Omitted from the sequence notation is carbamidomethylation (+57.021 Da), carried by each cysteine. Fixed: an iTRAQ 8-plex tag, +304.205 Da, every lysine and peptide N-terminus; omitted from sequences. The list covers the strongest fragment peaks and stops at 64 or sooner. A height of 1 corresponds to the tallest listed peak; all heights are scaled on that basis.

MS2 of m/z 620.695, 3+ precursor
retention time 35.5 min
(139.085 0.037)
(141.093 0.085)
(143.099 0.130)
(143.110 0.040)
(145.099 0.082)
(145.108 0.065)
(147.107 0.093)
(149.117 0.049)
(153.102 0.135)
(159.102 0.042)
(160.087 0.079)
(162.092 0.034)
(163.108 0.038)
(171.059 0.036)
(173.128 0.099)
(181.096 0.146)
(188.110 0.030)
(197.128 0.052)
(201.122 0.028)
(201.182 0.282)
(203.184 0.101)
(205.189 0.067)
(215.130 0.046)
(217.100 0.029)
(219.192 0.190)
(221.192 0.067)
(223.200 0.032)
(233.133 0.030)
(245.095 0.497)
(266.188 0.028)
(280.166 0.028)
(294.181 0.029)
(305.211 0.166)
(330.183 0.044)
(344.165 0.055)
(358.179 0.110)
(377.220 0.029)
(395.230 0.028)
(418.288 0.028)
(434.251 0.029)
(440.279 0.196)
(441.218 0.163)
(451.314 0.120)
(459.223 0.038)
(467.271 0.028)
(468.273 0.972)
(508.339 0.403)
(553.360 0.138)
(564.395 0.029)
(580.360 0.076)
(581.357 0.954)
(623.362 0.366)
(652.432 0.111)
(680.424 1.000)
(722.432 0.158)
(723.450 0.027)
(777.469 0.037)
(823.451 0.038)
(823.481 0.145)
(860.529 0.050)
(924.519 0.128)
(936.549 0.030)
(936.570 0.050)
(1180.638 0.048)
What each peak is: TV-CO internal = 173.13, VP internal = 197.13, TV internal = 201.12, PM[Oxidation]-CO internal = 217.10, PM[Oxidation] internal = 245.10, whole tag = 305.21, PM[Oxidation]I internal = 358.18, a1 = 440.28, y1 = 451.31, PM[Oxidation]IT internal = 459.22, b1 = 468.27, y2 = 508.34, a2 = 553.36, b2 = 581.36, y3 = 623.36, a3 = 652.43, b3 = 680.42, y4 = 722.43, b4 = 777.47, y5 = 823.48, b5 = 924.52, y6 = 936.57, y8 = 1180.64
Top candidate: YIVPM[Oxidation]ITVDGK - firm, 99%
Modified residues: oxidation on M5
Bond coverage: 10 of 10
Residues whose order the peaks leave open: none

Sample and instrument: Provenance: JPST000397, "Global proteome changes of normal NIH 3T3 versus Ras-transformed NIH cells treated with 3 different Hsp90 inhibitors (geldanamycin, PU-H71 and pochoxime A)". Sample: Mus musculus. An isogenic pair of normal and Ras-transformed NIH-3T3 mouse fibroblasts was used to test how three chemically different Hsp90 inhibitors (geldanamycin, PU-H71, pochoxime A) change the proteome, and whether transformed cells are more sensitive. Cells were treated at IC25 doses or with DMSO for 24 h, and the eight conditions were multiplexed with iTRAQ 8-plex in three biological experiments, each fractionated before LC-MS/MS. Cell pellets after 24 h inhibitor or DMSO treatment; tryptic digestion, iTRAQ 8-plex labelling, peptide fractionation, LC-MS/MS on TripleTOF 5600, quantification with ProteinPilot. Sample conditions: material: cultured fibroblast cells; time: 24 h treatment; medium: DMEM with 10% fetal bovine serum; mixed in run: normal NIH-3T3 and Ras-transformed NIH-3T3 cells treated with vehicle (DMSO), geldanamycin, PU-H71 or pochoxime A. Proteins were digested with trypsin. Data acquired on TripleTOF 5600.